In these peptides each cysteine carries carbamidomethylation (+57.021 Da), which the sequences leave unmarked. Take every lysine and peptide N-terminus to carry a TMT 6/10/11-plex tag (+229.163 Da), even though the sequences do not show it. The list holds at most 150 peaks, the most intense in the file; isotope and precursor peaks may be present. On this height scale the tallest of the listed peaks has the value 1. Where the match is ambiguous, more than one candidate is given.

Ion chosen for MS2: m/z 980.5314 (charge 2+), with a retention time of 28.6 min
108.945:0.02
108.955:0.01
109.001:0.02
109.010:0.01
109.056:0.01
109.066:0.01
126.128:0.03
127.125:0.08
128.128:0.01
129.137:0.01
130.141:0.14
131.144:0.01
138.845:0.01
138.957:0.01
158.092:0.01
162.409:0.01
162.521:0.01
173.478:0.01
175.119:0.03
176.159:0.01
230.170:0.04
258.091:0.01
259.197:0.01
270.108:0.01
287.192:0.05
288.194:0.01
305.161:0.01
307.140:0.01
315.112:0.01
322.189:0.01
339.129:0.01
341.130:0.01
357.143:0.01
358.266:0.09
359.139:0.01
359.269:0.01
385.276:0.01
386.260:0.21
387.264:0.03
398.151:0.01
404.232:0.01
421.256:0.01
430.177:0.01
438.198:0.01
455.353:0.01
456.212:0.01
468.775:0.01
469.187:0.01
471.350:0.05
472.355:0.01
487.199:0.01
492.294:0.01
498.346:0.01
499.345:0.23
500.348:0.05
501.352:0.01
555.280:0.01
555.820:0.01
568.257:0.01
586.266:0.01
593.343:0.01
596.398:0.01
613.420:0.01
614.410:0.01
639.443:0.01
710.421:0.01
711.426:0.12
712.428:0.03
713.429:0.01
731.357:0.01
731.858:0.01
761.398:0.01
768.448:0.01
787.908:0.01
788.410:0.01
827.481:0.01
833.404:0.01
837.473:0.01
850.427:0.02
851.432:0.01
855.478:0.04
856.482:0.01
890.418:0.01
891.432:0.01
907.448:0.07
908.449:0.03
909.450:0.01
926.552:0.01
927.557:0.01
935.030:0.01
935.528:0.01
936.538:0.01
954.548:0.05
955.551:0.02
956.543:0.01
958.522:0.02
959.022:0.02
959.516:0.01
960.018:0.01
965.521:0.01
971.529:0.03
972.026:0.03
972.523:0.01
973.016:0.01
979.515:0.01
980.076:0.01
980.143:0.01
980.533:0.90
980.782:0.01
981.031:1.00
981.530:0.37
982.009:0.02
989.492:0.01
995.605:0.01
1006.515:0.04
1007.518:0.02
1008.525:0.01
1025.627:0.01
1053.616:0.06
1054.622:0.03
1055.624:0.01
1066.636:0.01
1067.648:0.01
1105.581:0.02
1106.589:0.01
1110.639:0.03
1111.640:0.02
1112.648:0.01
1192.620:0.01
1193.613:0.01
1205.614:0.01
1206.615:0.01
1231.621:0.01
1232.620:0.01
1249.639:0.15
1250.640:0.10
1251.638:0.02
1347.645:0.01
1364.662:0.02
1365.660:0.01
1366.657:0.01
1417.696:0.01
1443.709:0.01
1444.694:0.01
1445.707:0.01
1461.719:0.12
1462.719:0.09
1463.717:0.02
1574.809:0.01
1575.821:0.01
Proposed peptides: {"GVLPDGSVVGPCTAVFR": "99%"}
Modified residues: only the fixed ones
Molecular formula: C84[13C]4H143N22[15N]O25S
Precursor error: +1.6 ppm
Intensity explained: 93%
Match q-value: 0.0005
From protein: Kazal-like domain-containing protein (CHLRE_14g632450v5, A0A2K3CYT0)
Location: 444-460
Protein's organism: Chlamydomonas reinhardtii
Order taken from the database: P11-C12
Interpreted peaks: 126.128 -> reporter ion, 127.125 -> reporter ion, 128.128 -> reporter ion, 129.137 -> reporter ion, 130.141 -> reporter ion, 131.144 -> reporter ion, 158.092 -> y1-NH3, 175.119 -> y1, 230.170 -> whole tag, 258.091 -> int. PC, 259.197 -> a1, 270.108 -> int. PDG, 287.192 -> b1, 288.194 -> b1 isotope, 305.161 -> y2-NH3, 315.112 -> int. GPC, 322.189 -> y2, 341.130 -> int. PCT-H2O, 357.143 -> int. PDGS, 358.266 -> a2, 359.139 -> int. PCT, 359.269 -> a2 isotope, 386.260 -> b2, 387.264 -> b2 isotope, 404.232 -> y3-NH3, 421.256 -> y3, 430.177 -> int. PCTA, 456.212 -> int. PDGSV, 471.350 -> a3, 472.355 -> a3 isotope, 492.294 -> y4, 499.345 -> b3, 500.348 -> b3 isotope, 501.352 -> b3 2nd isotope, 555.280 -> int. PDGSVV, 593.343 -> y5, 596.398 -> b4, 711.426 -> b5, 712.428 -> b5 isotope, 713.429 -> b5 2nd isotope, 731.357 -> y14^2, 731.858 -> y14^2 isotope, 768.448 -> b6, 787.908 -> y15^2, 788.410 -> y15^2 isotope, 827.481 -> a7, 833.404 -> y7-NH3, 837.473 -> b7-H2O, 850.427 -> y7, 851.432 -> y7 isotope, 855.478 -> b7, 856.482 -> b7 isotope, 890.418 -> y8-NH3, 907.448 -> y8, 908.449 -> y8 isotope, 909.450 -> y8 2nd isotope, 926.552 -> a8, 927.557 -> a8 isotope, 954.548 -> b8, 955.551 -> b8 isotope, 971.529 -> precursor-H2O^2, 972.026 -> precursor-H2O^2 isotope, 972.523 -> precursor-H2O^2 2nd isotope, 973.016 -> precursor-H2O^2 3rd isotope, 980.533 -> precursor^2, 981.031 -> precursor^2 isotope, 981.530 -> precursor^2 2nd isotope, 989.492 -> y9-NH3, 1006.515 -> y9, 1007.518 -> y9 isotope, 1008.525 -> y9 2nd isotope, 1025.627 -> a9, 1053.616 -> b9, 1054.622 -> b9 isotope, 1055.624 -> b9 2nd isotope, 1105.581 -> y10, 1106.589 -> y10 isotope, 1110.639 -> b10, 1111.640 -> b10 isotope, 1112.648 -> b10 2nd isotope, 1192.620 -> y11, 1231.621 -> y12-H2O, 1232.620 -> y12-H2O isotope, 1249.639 -> y12, 1250.640 -> y12 isotope, 1251.638 -> y12 2nd isotope, 1347.645 -> y13-NH3, 1364.662 -> y13, 1365.660 -> y13 isotope, 1366.657 -> y13 2nd isotope, 1443.709 -> y14-H2O, 1444.694 -> y14-NH3, 1445.707 -> y14-NH3 isotope, 1461.719 -> y14, 1462.719 -> y14 isotope, 1463.717 -> y14 2nd isotope, 1574.809 -> y15, 1575.821 -> y15 isotope

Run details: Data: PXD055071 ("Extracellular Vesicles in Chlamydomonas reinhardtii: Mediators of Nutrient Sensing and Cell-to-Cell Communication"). The biological material was derived from Chlamydomonas reinhardtii. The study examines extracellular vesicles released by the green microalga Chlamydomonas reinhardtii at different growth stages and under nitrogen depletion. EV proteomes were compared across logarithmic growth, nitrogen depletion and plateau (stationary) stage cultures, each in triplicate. Experimental condition: material: extracellular vesicles from culture medium. For digestion, trypsin was used. Data were collected with HCD fragmentation on Orbitrap Fusion.